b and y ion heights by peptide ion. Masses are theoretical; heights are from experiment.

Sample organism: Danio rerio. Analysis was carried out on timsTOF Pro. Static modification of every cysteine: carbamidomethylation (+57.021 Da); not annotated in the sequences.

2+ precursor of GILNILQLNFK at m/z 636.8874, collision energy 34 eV
284.20	259	b3
294.18	120	y2
398.24	188	b4
408.22	226	y3
511.32	34	b5
521.31	342	y4
624.41	19	b6
649.37	328	y5
752.47	55	b7
762.45	999	y6
865.55	13	b8
875.53	5	y7
979.59	19	b9
989.58	203	y8
1102.66	12	y9
1126.66	28	b10

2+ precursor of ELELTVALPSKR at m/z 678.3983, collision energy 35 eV
390.25	289	y3
485.26	156	b4
487.30	999	y4
586.31	493	b5
600.38	108	y5
671.42	457	y6
770.49	421	y7
871.54	470	y8
984.62	169	y9
1113.66	325	y10

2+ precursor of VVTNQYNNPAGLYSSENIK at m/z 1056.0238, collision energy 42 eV
260.20	481	y2
374.24	641	y3
414.23	432	b4
503.28	765	y4
542.29	617	b5
590.31	654	y5
677.35	641	y6
705.36	259	b6
819.40	136	b7
840.41	999	y7
933.44	321	b8
953.49	111	y8
1010.52	259	y9
1081.55	296	y10
1101.53	271	b10
1158.55	123	b11
1178.61	370	y11
1292.65	481	y12
1406.69	123	y13

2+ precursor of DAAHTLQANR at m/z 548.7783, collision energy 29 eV
360.20	360	y3
395.17	655	b4
488.26	426	y4
496.22	672	b5
601.34	475	y5
609.30	524	b6
702.39	737	y6
737.36	704	b7
839.45	999	y7
910.49	180	y8

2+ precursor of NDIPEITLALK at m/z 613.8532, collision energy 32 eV
230.08	113	b2
260.20	13	y2
331.23	36	y3
343.16	242	b3
440.21	4	b4
444.32	34	y4
545.37	77	y5
569.26	4	b5
658.45	81	y6
682.34	3	b6
783.39	4	b7
787.49	31	y7
884.55	999	y8
896.47	5	b8
967.51	3	b9
997.63	6	y9
1080.59	10	b10
1112.66	2	y10

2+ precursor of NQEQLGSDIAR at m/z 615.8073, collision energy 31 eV
243.11	462	b2
359.24	851	y3
372.15	870	b3
500.21	999	b4
561.30	703	y5
618.32	518	y6
731.40	833	y7
859.46	166	y8
988.51	333	y9

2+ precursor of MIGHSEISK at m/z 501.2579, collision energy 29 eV
234.14	333	y2
302.15	157	b3
347.23	264	y3
439.21	251	b4
476.27	572	y4
526.24	245	b5
563.30	704	y5
655.29	327	b6
700.36	245	y6
757.38	999	y7
768.37	302	b7
855.40	308	b8
870.47	346	y8

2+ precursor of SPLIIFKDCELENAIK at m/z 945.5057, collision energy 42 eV
298.18	999	b3
411.26	874	b4
445.28	112	y4
524.34	300	b5
574.32	237	y5
671.41	537	b6
976.48	300	y8
1091.50	300	y9

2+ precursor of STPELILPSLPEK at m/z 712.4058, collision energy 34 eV
276.16	532	y2
286.14	153	b3
373.21	999	y3
415.18	387	b4
486.29	81	y4
528.27	169	b5
573.32	411	y5
641.35	282	b6
670.38	185	y6
754.43	185	b7
783.46	210	y7
851.49	169	b8
896.55	419	y8
1009.63	354	y9
1138.67	370	y10
1235.72	89	y11

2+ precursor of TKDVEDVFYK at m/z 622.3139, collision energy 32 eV
230.15	814	b2
310.18	925	y2
345.18	999	b3
444.25	185	b4
457.24	414	y3
556.31	133	y4
573.29	200	b5
671.34	303	y5
688.31	429	b6
787.38	303	b7
800.38	229	y6
899.45	74	y7
934.45	67	b8
1014.48	377	y8
1097.52	74	b9
1142.57	89	y9

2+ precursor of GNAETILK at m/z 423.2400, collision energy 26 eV
243.11	189	b3
260.20	455	y2
373.28	375	y3
474.33	999	y4
586.28	135	b6
603.37	150	y5
674.41	202	y6
699.37	77	b7